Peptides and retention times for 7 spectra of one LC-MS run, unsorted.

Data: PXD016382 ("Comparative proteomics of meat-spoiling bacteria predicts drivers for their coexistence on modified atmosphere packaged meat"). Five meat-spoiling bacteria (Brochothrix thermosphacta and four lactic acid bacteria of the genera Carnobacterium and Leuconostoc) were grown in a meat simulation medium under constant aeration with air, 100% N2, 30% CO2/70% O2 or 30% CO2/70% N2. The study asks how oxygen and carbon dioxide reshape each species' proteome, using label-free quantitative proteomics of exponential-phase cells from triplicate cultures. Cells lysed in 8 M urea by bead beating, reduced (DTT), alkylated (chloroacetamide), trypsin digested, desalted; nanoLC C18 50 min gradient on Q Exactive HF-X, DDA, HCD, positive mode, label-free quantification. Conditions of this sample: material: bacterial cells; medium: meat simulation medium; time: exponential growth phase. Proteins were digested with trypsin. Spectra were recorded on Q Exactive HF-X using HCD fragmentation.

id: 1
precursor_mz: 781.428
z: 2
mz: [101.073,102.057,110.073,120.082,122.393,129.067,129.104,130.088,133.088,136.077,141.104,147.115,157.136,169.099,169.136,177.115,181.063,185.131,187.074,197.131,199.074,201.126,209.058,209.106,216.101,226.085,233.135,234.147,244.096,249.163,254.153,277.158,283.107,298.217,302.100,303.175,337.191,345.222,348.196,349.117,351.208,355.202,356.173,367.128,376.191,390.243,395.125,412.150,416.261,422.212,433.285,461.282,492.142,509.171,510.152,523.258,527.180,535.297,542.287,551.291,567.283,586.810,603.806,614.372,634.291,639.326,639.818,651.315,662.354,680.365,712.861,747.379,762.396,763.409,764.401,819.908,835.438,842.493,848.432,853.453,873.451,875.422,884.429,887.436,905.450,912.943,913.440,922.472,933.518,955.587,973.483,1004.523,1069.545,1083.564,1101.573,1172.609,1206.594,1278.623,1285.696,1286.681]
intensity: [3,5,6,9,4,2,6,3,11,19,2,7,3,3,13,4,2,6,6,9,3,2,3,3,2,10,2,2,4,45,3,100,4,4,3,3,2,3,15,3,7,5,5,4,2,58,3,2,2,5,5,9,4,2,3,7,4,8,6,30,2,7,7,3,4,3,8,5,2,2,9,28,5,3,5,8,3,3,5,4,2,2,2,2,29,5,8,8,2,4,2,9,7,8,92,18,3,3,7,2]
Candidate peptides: {"LYLAPVGTPDISGMK": "near certain, 99%"}
Identified fragments:
y(1)-H2O: 129.104
y(1)-NH3: 130.088
imm. Y: 136.077
internal AP-CO: 141.104
y(1): 147.115
internal LA-CO: 157.136
internal AP: 169.099
internal PV-CO: 169.136
internal LA: 185.131
internal PV: 197.131
internal IS: 201.126
a(2): 249.163
internal PVG: 254.153
b(2): 277.158
internal YLA: 348.196
internal PVGT: 355.202
b(3): 390.243
y(4): 422.212
a(4): 433.285
b(4): 461.282
y(5): 535.297
y(11)-H2O^2: 542.287
y(11)^2: 551.291
internal PVGTPD: 567.283
y(12)^2: 586.810
y(7): 747.379
y(8): 848.432
y(9)-H2O: 887.436
y(9): 905.450
y(10): 1004.523
y(11)-H2O: 1083.564
y(11): 1101.573
y(12): 1172.609
y(13): 1285.696
tR = 53.8 min

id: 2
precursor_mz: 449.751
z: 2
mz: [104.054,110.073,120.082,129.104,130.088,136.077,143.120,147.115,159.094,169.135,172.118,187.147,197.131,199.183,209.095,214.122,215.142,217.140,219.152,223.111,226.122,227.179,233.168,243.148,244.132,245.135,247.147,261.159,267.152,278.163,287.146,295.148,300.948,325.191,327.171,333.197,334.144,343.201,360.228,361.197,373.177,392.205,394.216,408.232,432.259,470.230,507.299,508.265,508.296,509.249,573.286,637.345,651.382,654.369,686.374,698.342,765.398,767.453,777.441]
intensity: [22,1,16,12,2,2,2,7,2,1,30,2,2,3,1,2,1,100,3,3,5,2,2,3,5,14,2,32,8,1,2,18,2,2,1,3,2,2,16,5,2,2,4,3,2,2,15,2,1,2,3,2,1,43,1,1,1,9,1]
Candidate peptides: {"MIFFVNK": "near certain, 99%"}
Identified fragments:
imm. M: 104.054
imm. F: 120.082
y(1)-H2O: 129.104
y(1)-NH3: 130.088
y(1): 147.115
internal VN: 214.122
a(2): 217.140
internal FV-CO: 219.152
y(2)-H2O: 243.148
y(2)-NH3: 244.132
b(2): 245.135
internal FV: 247.147
y(2): 261.159
internal FF-CO: 267.152
internal FF: 295.148
y(3)-NH3: 343.201
y(3): 360.228
b(3): 392.205
internal FFV: 394.216
internal IFF: 408.232
y(4): 507.299
internal FFVN: 508.265
y(5)-NH3: 637.345
y(5): 654.369
y(6): 767.453
tR = 51.1 min

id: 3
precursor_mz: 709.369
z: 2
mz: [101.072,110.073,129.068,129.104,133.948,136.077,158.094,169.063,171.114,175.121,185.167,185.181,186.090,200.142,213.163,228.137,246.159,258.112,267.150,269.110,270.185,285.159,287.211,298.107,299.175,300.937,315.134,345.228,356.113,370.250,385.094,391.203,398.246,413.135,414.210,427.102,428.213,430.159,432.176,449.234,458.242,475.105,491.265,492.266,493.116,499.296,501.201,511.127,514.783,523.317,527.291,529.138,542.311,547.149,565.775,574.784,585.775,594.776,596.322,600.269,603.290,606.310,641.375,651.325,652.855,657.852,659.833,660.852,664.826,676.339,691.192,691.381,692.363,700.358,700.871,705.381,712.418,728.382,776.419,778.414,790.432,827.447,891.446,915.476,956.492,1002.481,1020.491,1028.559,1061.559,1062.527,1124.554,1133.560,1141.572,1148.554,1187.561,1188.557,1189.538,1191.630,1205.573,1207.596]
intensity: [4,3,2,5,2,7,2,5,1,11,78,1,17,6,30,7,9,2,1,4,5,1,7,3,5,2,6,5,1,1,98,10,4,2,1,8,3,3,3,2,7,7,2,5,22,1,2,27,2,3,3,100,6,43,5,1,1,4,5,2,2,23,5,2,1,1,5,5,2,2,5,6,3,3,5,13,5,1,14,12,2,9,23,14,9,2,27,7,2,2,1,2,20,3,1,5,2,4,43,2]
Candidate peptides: {"VIGQEDAVNM[+15.9949]VAR": "near certain, 99%"}
Identified fragments:
imm. Q: 101.072
y(1)-NH3: 158.094
y(1): 175.121
a(2): 185.167
b(2): 213.163
y(2): 246.159
b(3): 270.185
internal AVN: 285.159
internal IGQ: 299.175
internal GQE: 315.134
y(3): 345.228
a(4): 370.250
b(4): 398.246
internal GQED: 430.159
y(4): 492.266
a(5): 499.296
b(5): 527.291
y(5)-CH4SO: 542.311
y(10)-H2O^2: 565.775
y(10)^2: 574.784
y(11)-NH3^2: 594.776
y(11)^2: 603.290
y(5): 606.310
y(12)-NH3^2: 651.325
y(12)^2: 659.833
precursor-H2O^2: 700.358
y(6): 705.381
y(7)-CH4SO: 712.418
y(7): 776.419
y(8)-CH4SO: 827.447
y(8): 891.446
y(9)-CH4SO: 956.492
y(9)-H2O: 1002.481
y(9): 1020.491
y(11)-CH4SO: 1141.572
y(10): 1148.554
y(11)-H2O: 1187.561
y(11)-NH3: 1188.557
y(11): 1205.573
tR = 35.8 min

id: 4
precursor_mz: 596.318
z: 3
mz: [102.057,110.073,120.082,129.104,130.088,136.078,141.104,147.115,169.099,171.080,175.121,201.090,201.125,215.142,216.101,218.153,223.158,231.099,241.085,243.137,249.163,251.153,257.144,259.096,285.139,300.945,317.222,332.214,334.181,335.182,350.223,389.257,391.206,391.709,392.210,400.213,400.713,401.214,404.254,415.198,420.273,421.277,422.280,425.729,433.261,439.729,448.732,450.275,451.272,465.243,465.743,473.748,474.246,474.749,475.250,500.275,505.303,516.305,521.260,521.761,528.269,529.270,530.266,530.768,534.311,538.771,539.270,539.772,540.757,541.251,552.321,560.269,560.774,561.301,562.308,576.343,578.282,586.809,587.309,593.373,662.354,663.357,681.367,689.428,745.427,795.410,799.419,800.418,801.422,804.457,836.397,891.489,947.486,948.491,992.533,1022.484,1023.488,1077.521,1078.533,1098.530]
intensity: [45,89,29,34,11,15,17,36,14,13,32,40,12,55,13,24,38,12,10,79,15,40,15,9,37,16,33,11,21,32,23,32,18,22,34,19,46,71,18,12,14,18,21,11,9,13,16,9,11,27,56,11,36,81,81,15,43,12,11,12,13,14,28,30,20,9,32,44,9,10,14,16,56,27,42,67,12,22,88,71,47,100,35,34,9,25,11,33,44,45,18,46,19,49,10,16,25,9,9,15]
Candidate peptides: {"HIVTTENTSDLATSVAK": "near certain, 99%"}
Identified fragments:
imm. E: 102.057
imm. H: 110.073
y(1)-H2O: 129.104
y(1)-NH3: 130.088
y(1): 147.115
y(2)-NH3: 201.125
y(2): 218.153
a(2): 223.158
b(2): 251.153
y(3): 317.222
b(3)-H2O: 332.214
b(3): 350.223
y(4): 404.254
b(4)-H2O: 433.261
b(8)-H2O^2: 439.729
b(8)^2: 448.732
b(4): 451.272
y(5): 505.303
b(5)-H2O: 534.311
b(10)-H2O^2: 540.757
b(10)-NH3^2: 541.251
b(5): 552.321
y(6): 576.343
b(6)-H2O: 663.357
b(6): 681.367
y(7): 689.428
b(7): 795.410
y(8): 804.457
y(9): 891.489
y(10): 992.533
b(10): 1098.530
tR = 37.4 min

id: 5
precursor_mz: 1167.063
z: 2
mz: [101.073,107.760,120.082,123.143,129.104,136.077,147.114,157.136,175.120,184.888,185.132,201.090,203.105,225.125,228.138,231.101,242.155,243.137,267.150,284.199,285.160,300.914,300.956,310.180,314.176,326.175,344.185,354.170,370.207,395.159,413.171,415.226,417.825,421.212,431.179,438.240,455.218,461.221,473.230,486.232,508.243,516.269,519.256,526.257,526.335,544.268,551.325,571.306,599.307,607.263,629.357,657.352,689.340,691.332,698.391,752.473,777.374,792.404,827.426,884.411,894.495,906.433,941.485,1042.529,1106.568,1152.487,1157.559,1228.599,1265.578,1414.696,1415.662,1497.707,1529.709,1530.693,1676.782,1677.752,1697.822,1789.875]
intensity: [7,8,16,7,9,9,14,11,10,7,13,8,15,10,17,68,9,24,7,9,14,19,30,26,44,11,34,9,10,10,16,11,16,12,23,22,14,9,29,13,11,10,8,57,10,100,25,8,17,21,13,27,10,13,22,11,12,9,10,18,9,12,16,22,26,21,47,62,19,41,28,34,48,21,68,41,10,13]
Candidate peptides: {"TEIEAIFDWADTNEFLQYK": "near certain, 99%"}
Identified fragments:
imm. Q: 101.073
imm. F: 120.082
y(1)-H2O: 129.104
imm. Y: 136.077
y(1): 147.114
internal AI-CO: 157.136
internal AI: 185.132
internal EA: 201.090
a(2): 203.105
internal EI-H2O: 225.125
b(2): 231.101
internal LQ: 242.155
internal EI: 243.137
y(2): 310.180
internal IEA: 314.176
b(3)-H2O: 326.175
b(3): 344.185
y(3)-NH3: 421.212
y(3): 438.240
b(4)-H2O: 455.218
b(4): 473.230
a(5): 516.269
b(5)-H2O: 526.257
b(5): 544.268
y(4): 551.325
a(6): 629.357
b(6): 657.352
y(5): 698.391
y(7): 941.485
y(8): 1042.529
y(9): 1157.559
y(10): 1228.599
y(12): 1529.709
y(13): 1676.782
y(14): 1789.875
tR = 66.8 min

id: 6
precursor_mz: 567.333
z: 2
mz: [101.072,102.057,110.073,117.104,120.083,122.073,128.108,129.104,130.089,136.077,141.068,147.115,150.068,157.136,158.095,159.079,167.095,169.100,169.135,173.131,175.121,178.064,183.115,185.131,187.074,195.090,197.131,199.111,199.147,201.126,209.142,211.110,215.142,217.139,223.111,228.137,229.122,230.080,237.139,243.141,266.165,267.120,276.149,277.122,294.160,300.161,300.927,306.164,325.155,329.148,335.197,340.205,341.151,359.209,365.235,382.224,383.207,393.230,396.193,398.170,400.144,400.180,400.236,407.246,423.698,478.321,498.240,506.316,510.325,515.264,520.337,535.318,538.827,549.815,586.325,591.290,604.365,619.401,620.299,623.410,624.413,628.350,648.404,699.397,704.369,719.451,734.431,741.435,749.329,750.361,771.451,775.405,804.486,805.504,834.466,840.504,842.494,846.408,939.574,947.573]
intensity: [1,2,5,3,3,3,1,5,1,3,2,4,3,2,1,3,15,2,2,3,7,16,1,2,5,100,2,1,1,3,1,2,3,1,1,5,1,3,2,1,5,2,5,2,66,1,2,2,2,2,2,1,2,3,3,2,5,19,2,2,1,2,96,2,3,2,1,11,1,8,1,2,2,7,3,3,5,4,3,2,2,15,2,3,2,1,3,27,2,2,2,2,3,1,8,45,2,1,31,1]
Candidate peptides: {"GHVVLLDPAGR": "near certain, 99%"}
Identified fragments:
imm. H: 110.073
y(1)-NH3: 158.095
a(2): 167.095
internal PA: 169.100
y(1): 175.121
b(2): 195.090
internal VV: 199.147
internal LD-CO: 201.126
internal HV-CO: 209.142
internal LD: 229.122
internal HV: 237.139
a(3): 266.165
b(3)-H2O: 276.149
b(3): 294.160
y(6)-NH3^2: 306.164
internal DPAG: 341.151
a(4): 365.235
y(4)-H2O: 382.224
y(4)-NH3: 383.207
b(4): 393.230
y(4): 400.236
a(5): 478.321
y(5)-NH3: 498.240
b(5): 506.316
y(5): 515.264
y(10)^2: 538.827
b(6): 619.401
y(6): 628.350
b(7): 734.431
y(7): 741.435
y(8): 840.504
y(9): 939.574
Another precursor seems to contribute: GEINALTVTSK, 2+, precursor 566.82. Ions: y(1) 147.115, b(2) 187.074, b(3) 300.161, y(3) 335.197, y(5) 535.318, y(6) 648.404
tR = 39.6 min

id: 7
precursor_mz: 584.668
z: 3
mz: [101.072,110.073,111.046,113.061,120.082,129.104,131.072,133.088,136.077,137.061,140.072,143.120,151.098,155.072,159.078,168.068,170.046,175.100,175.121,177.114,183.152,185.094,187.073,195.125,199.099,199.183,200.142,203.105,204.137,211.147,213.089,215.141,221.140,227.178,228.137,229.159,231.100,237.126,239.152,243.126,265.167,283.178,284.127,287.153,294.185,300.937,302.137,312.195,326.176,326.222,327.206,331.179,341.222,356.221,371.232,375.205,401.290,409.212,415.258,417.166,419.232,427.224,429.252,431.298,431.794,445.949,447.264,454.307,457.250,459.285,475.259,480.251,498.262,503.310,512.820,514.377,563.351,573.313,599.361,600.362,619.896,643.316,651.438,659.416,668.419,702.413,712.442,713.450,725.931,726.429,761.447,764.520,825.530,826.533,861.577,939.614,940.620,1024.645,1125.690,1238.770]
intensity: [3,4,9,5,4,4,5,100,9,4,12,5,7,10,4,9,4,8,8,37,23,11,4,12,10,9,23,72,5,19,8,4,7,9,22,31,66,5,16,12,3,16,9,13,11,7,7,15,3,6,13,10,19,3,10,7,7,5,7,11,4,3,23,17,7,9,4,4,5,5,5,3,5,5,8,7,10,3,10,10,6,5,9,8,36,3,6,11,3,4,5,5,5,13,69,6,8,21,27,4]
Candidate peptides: {"TEADPLTYPLHIIIR": "near certain, 99%"}
Identified fragments:
imm. H: 110.073
imm. Y: 136.077
y(1): 175.121
a(2): 203.105
b(2)-H2O: 213.089
b(2): 231.100
b(3)-H2O: 284.127
internal PLT-H2O: 294.185
b(3): 302.137
internal PLT: 312.195
internal DPL: 326.176
y(5)^2: 326.222
y(3): 401.290
b(4): 417.166
internal DPLT: 427.224
internal PLTY: 475.259
y(8)^2: 512.820
y(4): 514.377
y(9)^2: 563.351
y(10)^2: 619.896
y(5): 651.438
y(11)-H2O^2: 659.416
y(11)^2: 668.419
y(12)^2: 725.931
y(12)^2+i: 726.429
y(13)^2: 761.447
y(6): 764.520
y(7): 861.577
y(8): 1024.645
y(9): 1125.690
y(10): 1238.770
Another precursor seems to contribute: NLILLGLPGAGK, 2+, precursor 583.38. Ions: y(2) 204.137, b(2) 228.137, b(3) 341.222, y(5) 429.252, b(4) 454.307, y(7) 599.361, y(8) 712.442, y(9) 825.530
tR = 58.5 min